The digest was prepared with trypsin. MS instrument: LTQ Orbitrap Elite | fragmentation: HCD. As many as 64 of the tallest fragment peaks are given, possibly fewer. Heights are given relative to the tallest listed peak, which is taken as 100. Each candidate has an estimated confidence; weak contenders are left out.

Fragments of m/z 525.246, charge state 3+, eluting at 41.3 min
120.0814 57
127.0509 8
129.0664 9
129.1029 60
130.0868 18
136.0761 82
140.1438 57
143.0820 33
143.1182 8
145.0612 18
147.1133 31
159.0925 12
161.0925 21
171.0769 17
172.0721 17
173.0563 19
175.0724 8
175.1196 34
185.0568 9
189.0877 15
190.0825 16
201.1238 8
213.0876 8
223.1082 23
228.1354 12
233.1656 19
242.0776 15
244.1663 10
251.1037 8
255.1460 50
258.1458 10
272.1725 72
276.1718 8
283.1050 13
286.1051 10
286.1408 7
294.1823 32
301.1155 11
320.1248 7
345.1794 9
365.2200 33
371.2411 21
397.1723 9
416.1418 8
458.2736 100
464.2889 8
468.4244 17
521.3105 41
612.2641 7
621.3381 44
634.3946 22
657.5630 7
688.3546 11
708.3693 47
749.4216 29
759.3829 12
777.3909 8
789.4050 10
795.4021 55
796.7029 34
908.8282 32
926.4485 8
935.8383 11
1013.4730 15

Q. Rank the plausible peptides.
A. STDSGLSMSSYSVPR
Confidence: very high, 99%
Other contenders: none

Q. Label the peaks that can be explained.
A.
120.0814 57 unassigned
127.0509 8 internal SG-H2O
129.0664 9 unassigned
129.1029 60 unassigned
130.0868 18 unassigned
136.0761 82 imm. Y
140.1438 57 unassigned
143.0820 33 unassigned
143.1182 8 unassigned
145.0612 18 internal SG
147.1133 31 unassigned
159.0925 12 unassigned
161.0925 21 a2
171.0769 17 b2-H2O
172.0721 17 unassigned
173.0563 19 unassigned
175.0724 8 internal SS
175.1196 34 y1
185.0568 9 unassigned
189.0877 15 b2
190.0825 16 unassigned
201.1238 8 internal LS
213.0876 8 unassigned
223.1082 23 internal SY-CO
228.1354 12 unassigned
233.1656 19 unassigned
242.0776 15 unassigned
244.1663 10 unassigned
251.1037 8 internal SY
255.1460 50 y2-NH3
258.1458 10 internal SGL
272.1725 72 y2
276.1718 8 unassigned
283.1050 13 unassigned
286.1051 10 b3-H2O
286.1408 7 unassigned
294.1823 32 unassigned
301.1155 11 unassigned
320.1248 7 unassigned
345.1794 9 internal SGLS
365.2200 33 unassigned
371.2411 21 y3
397.1723 9 unassigned
416.1418 8 unassigned
458.2736 100 y4
464.2889 8 unassigned
468.4244 17 unassigned
521.3105 41 unassigned
612.2641 7 unassigned
621.3381 44 y5
634.3946 22 unassigned
657.5630 7 unassigned
688.3546 11 unassigned
708.3693 47 y6
749.4216 29 unassigned
759.3829 12 unassigned
777.3909 8 y7-H2O
789.4050 10 unassigned
795.4021 55 y7
796.7029 34 unassigned
908.8282 32 unassigned
926.4485 8 y8
935.8383 11 unassigned
1013.4730 15 y9

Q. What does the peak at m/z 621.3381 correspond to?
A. For m/z 621.3381, the assignment is y5: the last 5 residues (YSVPR), charge 1+.

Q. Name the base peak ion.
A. mz=458.2736; ion=y4; description=the last 4 residues (SVPR), charge 1+